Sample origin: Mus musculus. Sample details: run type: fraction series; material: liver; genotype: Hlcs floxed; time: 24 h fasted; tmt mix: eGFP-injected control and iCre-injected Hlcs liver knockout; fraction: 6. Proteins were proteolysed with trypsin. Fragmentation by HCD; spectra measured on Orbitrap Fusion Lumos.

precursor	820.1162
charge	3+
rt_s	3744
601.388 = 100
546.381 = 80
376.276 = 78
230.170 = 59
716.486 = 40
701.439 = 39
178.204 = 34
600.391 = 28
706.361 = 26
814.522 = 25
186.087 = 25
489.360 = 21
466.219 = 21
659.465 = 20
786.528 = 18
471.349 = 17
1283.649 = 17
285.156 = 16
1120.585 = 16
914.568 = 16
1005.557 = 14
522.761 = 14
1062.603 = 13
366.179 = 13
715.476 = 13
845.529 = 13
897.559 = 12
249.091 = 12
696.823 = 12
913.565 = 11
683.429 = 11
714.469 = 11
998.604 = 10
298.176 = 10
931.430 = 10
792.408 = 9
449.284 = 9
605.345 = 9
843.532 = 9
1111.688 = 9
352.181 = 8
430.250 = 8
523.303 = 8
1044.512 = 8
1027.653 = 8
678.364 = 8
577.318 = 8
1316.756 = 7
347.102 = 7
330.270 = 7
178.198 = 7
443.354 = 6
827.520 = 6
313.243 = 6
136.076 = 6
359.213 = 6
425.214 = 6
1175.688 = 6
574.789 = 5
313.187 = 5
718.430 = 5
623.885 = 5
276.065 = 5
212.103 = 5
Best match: K[+229.1629]IETITM[+15.9949]IYDC[+57.0215]EGLGLK[+229.1629]
Assignment confidence: 0.98
Molecular formula: C103[13C]8H186N22[15N]2O33S2 | Intensity explained: 56% | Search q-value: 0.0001 | Protein match: SEC14-like protein 2 (Sec14l2, Q99J08) | Position in protein: 145-161 | Order not shown by the fragments: K1-I2, T6-M7
Ions assigned: 376.28 is y1; 489.36 is y2; 546.38 is y3; 659.47 is y4; 716.49 is y5; 845.53 is y6; 1005.56 is y7; 1120.59 is y8; 1283.65 is y9; 471.35 is b2; 600.39 is b3; 701.44 is b4; 814.52 is b5; 1062.60 is b7; 1175.69 is b8; 827.52 is y6-H2O; 683.43 is b4-H2O; 897.56 is b6-H2O; 449.28 is b6-H2O²⁺; 998.60 is b7-CH4SO; 1111.69 is b8-CH4SO; 330.27 is a1; 443.35 is a2; 786.53 is a5; 249.09 is int TM[+15.9949]; 276.07 is int DC[+57.0215]; 347.10 is int C[+57.0215]EG; 136.08 is immonium Y; 230.17 is tag ion